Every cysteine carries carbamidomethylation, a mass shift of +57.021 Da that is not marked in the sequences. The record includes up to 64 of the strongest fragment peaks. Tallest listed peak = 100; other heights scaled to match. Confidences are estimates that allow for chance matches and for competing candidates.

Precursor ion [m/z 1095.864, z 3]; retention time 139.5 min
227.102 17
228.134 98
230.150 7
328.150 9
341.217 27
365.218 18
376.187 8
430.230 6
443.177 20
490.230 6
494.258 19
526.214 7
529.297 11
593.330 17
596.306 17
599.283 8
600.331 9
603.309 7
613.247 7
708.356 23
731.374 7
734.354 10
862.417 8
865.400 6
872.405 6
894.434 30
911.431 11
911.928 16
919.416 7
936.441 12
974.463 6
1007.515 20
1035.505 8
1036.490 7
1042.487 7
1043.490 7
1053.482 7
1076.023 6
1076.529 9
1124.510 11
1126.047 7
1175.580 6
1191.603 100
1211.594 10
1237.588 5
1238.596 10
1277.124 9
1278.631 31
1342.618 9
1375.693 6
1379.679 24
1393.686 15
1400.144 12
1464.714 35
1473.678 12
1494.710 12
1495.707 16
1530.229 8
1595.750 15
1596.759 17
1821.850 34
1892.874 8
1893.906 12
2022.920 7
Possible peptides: {"LNIFDMMAVTKEAPETDTSPSLWDVEFAK": 0.99}
PTMs: none
Elemental formula: C147H225N33O48S2
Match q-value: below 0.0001
Source protein: Small ribosomal subunit protein mS31 (MRPS31, Q92665)
Protein's organism: Homo sapiens
Observed mass: 3284.570 Da
Interpreted peaks:
227.102: PE internal
228.134: b2
230.150: TK internal
328.150: PET internal
341.217: b3
365.218: y3
376.187: IFD internal
430.230: TKEA internal
443.177: PETD internal
490.230: NIFD internal
494.258: y4
593.330: y5
596.306: y10²⁺
599.283: PSLWD internal
603.309: b5
708.356: y6
734.354: b6
865.400: b7
894.434: y7
911.431: y16²⁺
911.928: y16²⁺ isotope
919.416: b8-NH3
936.441: b8
1007.515: y8
1035.505: b9
1076.529: y9-H2O
1126.047: y20²⁺
1175.580: y21²⁺
1191.603: y10
1278.631: y11
1375.693: b12-H2O
1379.679: y12
1393.686: b12
1464.714: b13
1494.710: y13
1495.707: y13 isotope
1595.750: y14
1596.759: y14 isotope
1821.850: y16
1892.874: y17

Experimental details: The study covers Homo sapiens and Mus musculus. The sample was digested using trypsin. The instrument was Q Exactive.